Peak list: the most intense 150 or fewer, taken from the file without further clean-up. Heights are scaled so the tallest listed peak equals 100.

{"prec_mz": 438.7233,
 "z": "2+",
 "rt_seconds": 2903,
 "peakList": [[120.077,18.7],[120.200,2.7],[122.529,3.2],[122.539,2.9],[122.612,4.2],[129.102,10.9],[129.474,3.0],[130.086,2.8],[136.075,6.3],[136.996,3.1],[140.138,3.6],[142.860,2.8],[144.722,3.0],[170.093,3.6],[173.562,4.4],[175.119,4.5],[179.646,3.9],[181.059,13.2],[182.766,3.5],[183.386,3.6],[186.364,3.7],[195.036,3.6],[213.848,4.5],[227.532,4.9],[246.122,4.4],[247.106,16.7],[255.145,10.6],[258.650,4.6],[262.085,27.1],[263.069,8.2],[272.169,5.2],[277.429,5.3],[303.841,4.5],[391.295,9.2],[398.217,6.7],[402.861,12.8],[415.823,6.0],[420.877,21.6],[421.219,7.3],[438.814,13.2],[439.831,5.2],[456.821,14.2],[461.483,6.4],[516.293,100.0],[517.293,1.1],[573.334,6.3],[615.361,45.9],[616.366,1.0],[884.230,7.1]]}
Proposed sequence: NM[Oxidation]VPFPR - 0.95
Mods: oxidation on M2 | Precursor error: -0.4 ppm | Intensity explained: 42% | Order not fixed by the main ion series: N1-M2, P4-F5
Annotation: 175.119 is y1, 272.169 is y2, 516.293 is y4, 258.650 is y4^2, 615.361 is y5, 262.085 is b2, 255.145 is y2-NH3, 517.293 is y4 isotope, 616.366 is y5 isotope

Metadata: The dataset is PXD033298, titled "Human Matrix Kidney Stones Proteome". The sample comes from Homo sapiens. Recorded for this sample: material: kidney matrix stone; clinical group: nephrolithiasis; extract: guanidine HCl/EDTA protein extract, tryptic digest. Enzyme used for proteolysis: trypsin. The measurements were made on Orbitrap Fusion.